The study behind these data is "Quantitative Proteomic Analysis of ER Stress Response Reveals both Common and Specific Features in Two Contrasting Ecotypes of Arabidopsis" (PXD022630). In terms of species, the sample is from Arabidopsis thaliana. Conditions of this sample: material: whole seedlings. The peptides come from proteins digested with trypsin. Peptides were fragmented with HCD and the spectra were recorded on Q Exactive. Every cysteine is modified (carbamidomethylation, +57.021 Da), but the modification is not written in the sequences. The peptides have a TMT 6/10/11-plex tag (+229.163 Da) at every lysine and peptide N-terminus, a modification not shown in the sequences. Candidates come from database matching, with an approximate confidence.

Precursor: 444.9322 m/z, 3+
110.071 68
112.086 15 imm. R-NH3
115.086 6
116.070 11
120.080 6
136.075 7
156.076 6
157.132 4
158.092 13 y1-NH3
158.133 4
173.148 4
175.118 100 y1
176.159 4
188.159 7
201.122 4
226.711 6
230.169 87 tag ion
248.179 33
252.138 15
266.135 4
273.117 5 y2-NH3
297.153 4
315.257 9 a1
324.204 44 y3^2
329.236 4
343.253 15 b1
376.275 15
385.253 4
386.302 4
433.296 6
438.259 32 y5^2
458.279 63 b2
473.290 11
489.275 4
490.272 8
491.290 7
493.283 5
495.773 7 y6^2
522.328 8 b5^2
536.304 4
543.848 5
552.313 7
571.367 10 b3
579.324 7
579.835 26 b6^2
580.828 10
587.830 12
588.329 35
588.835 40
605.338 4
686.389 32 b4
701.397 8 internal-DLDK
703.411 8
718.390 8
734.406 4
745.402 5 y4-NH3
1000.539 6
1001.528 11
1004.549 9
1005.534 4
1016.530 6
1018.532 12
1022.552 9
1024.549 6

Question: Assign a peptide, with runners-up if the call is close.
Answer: LDLDKDR
Confidence in the match: firm

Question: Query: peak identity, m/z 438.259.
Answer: At m/z 438.259: y5^2, corresponding to the last 5 residues (LDKDR), charge 2+.

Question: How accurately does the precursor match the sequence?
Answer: That is an error of -5.0 ppm, since the calculated m/z is 444.9344.

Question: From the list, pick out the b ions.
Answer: b1, b2, b3, b4, b5 and b6.

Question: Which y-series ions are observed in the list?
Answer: y1, y3, y5 and y6.